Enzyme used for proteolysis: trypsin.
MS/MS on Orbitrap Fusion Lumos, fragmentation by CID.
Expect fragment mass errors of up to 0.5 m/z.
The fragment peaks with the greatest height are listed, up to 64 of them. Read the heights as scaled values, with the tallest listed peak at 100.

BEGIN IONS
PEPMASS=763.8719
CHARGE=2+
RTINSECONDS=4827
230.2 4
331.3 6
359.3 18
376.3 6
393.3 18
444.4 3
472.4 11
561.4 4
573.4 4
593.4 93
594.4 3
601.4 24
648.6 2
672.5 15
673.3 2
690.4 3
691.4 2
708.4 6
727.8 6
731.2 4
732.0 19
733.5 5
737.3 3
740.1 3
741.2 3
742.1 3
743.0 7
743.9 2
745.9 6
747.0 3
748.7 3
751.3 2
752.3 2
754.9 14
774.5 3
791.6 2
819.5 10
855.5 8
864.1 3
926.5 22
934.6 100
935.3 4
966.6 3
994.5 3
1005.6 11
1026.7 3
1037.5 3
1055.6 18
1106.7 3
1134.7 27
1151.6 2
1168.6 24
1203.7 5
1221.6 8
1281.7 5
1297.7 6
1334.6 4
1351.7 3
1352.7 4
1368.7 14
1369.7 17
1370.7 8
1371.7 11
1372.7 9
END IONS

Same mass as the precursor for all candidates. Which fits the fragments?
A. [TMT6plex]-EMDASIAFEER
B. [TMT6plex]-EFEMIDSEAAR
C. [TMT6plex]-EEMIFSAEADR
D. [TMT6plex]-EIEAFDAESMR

D

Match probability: 99%
Interpreted peaks:
934.6,b6
593.4,y5
1134.7,b8
601.4,b3
1168.6,y10
926.5,y8
393.3,y3
1055.6,y9
359.3,b1
672.5,b4
754.9,prec-H2O²⁺
1005.6,b7
472.4,b2
819.5,b5
1221.6,b9
855.5,y7
376.3,y3-NH3
708.4,y6
331.3,a1
1203.7,b9-H2O
1334.6,b10-H2O
573.4,a3
1352.7,b10
690.4,y6-H2O
594.4,y5 M+1
1037.5,y9-H2O
444.4,a2
1106.7,a8
791.6,a5
1151.6,y10-NH3
673.3,b4 M+1